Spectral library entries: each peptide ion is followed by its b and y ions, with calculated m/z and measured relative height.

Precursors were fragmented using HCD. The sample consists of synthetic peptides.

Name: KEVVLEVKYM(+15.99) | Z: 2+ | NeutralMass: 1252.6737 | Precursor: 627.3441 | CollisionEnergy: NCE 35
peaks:
166.05(1000) [y1] 258.14(173) [b2]
329.12(252) [y2] 357.21(269) [b3]
456.28(99) [b4] 457.21(271) [y3]
556.28(166) [y4] 569.37(56) [b5]
685.32(123) [y5] 698.41(96) [b6]
797.48(65) [b7] 798.41(128) [y6]
897.48(77) [y7] 996.54(61) [y8]

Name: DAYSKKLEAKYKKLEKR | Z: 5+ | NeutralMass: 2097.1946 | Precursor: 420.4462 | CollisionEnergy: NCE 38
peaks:
175.12(1000) [y1] 187.07(159) [b2]
273.17(59) [y4++] 303.21(813) [y2]
337.22(109) [y5++] 388.58(100) [y9+++]
401.27(173) [y6++] 432.26(480) [y3]
469.29(53) [y11+++] 482.80(292) [y7++]
511.99(124) [y12+++] 545.34(731) [y4]
546.85(146) [y8++] 554.69(45) [y13+++]
582.37(265) [y9++] 583.70(92) [y14+++]
646.89(286) [y10++] 673.44(815) [y5]
703.43(347) [y11++] 767.48(325) [y12++]
801.53(317) [y6] 964.59(352) [y7]
1163.73(51) [y9]

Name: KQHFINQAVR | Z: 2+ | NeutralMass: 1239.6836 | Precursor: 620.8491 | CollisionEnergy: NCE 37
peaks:
175.12(243) [y1] 257.16(89) [b2]
274.19(45) [y2] 345.22(66) [y3]
394.22(66) [b3] 473.28(62) [y4]
484.26(32) [b8++] 492.77(334) [y8++]
541.29(25) [b4] 587.33(309) [y5]
654.37(10) [b5] 700.41(642) [y6]
768.42(10) [b6] 847.48(1000) [y7]
967.51(72) [b8] 984.54(767) [y8]
1112.60(123) [y9]

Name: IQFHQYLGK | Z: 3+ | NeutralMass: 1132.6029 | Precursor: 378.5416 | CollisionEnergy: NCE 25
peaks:
147.11(193) [y1] 204.13(459) [y2]
242.15(135) [b2] 263.64(17) [b4++]
317.22(196) [y3] 327.67(18) [b5++]
373.20(626) [y6++] 446.74(1000) [y7++]
480.28(194) [y4] 510.77(233) [y8++]
608.34(341) [y5] 745.40(252) [y6]
817.40(34) [b6]

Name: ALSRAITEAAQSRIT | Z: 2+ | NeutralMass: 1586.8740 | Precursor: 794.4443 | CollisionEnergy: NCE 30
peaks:
120.07(87) [y1] 185.13(81) [b2]
233.15(46) [y2] 272.16(40) [b3]
428.26(174) [b4] 457.26(47) [b9++]
476.28(60) [y4] 604.34(67) [y5]
612.38(85) [b6] 675.38(122) [y6]
678.37(1000) [b13++] 702.38(63) [y13++]
713.43(56) [b7] 734.92(579) [b14++]
746.42(386) [y7] 842.47(289) [b8]
875.46(142) [y8] 913.51(108) [b9]
976.51(275) [y9] 984.55(123) [b10]
1089.59(116) [y10] 1112.61(106) [b11]
1160.63(255) [y11]

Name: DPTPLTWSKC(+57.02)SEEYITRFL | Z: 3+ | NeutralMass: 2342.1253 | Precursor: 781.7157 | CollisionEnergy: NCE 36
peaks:
132.10(609) [y1] 213.09(1000) [b2]
279.17(446) [y2] 314.13(778) [b3]
435.27(176) [y3] 536.32(470) [y4]
649.40(362) [y5] 723.36(153) [y11++]
766.87(219) [y12++] 812.47(488) [y6]
859.91(148) [y13++] 910.44(585) [y14++]
941.51(305) [y7] 966.98(209) [y15++]
1015.51(983) [y16++] 1066.03(134) [y17++]
1157.58(176) [y9] 1317.61(286) [y10]

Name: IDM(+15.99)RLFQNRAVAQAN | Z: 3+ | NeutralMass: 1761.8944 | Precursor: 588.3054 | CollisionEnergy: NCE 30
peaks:
133.06(883) [y1] 204.10(294) [y2]
229.12(32) [b2] 332.16(14) [y3]
396.71(9) [b6++] 403.19(15) [y4]
460.74(11) [b7++] 559.79(19) [y10++]
595.81(37) [b9++] 631.33(67) [b10++]
680.86(297) [b11++] 694.38(14) [y12++]
716.38(535) [b12++] 767.90(14) [y13++]
780.41(1000) [b13++] 815.93(687) [b14++]
825.41(29) [y14++]

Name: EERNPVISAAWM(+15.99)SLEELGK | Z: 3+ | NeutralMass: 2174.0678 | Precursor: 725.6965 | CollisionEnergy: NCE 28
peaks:
147.11(165) [y1] 204.13(454) [y2]
313.65(116) [b5++] 317.22(191) [y3]
363.18(326) [b6++] 419.72(176) [b7++]
446.26(181) [y4] 461.73(65) [y8++]
463.24(159) [b8++] 498.76(222) [b9++]
529.24(235) [b4] 534.28(207) [b10++]
554.77(450) [y9++] 575.30(269) [y5]
627.32(137) [b11++] 669.32(148) [y12++]
688.39(209) [y6] 700.84(118) [b12++]
775.42(1000) [y7] 838.44(649) [b7]
865.41(202) [b15++] 922.46(858) [y8]
925.47(194) [b8] 996.51(406) [b9]
1067.55(983) [b10] 1108.53(869) [y9]
1179.57(432) [y10] 1250.61(104) [y11]
1337.64(360) [y12] 1450.72(179) [y13]

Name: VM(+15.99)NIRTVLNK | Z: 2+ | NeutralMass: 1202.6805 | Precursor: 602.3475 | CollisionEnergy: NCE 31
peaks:
147.11(818) [y1] 261.16(771) [y2]
374.24(161) [y3] 552.81(175) [y9++]
830.46(493) [b7] 943.54(1000) [b8]
957.58(217) [y8] 1057.58(242) [b9]